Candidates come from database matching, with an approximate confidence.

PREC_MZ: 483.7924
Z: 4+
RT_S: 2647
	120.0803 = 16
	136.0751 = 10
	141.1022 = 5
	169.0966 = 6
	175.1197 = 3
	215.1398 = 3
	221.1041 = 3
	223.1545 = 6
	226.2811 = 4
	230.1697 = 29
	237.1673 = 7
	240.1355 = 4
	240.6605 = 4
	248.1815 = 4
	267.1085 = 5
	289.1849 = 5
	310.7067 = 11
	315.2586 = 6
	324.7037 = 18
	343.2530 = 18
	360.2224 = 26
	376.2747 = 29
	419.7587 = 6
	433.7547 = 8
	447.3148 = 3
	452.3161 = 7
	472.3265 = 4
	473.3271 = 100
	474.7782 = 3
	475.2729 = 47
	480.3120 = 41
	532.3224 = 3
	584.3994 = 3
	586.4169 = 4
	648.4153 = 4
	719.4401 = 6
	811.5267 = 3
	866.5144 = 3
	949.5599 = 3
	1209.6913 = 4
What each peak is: y1 +K(+229.16) 376.2747, y2 +P 473.3271, y2++ 237.1673, y3 +I 586.4169, b1 +(+229.16)-I 343.2530, b2 +H 480.3120, b2++ 240.6605, b3++ +P 289.1849, b4++ +A 324.7037, b5 +A 719.4401, b5++ 360.2224, b6 +F 866.5144, b6++ 433.7547, b9 +TLE 1209.6913, b7-H2O++ 475.2729, a1 315.2586, a2 452.3161, PA-CO internal 141.1022, PA internal 169.0966, TL internal 215.1398, PAA internal 240.1355, EH internal 267.1085, F immonium 120.0803, intact tag 230.1697
First choice: (+229.16)-IHPAAFTLEHIPK(+229.16)
ID confidence: very strong
Theoretical neutral mass: 1931.1398 Da; Share of listed intensity explained: 85%; Backbone bonds with an ion: 10 of 12; Protein: SUN domain-containing protein 1 (SUN1, O94901); Protein's organism: Homo sapiens; Observed mass: 1931.140 Da; Stretches of unproven order: T7-E9

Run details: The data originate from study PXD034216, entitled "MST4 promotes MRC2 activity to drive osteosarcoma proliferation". Sample species: Homo sapiens. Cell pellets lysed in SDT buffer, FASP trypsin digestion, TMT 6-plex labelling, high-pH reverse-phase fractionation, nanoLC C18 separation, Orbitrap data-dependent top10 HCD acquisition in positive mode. Sample conditions: strain: SaOS-2; material: osteosarcoma cells; tmt mix: MST4 overexpression and empty vector control, three replicates each. Digestion: trypsin. The measurements used Orbitrap Fusion as the mass spectrometer and HCD for fragmentation.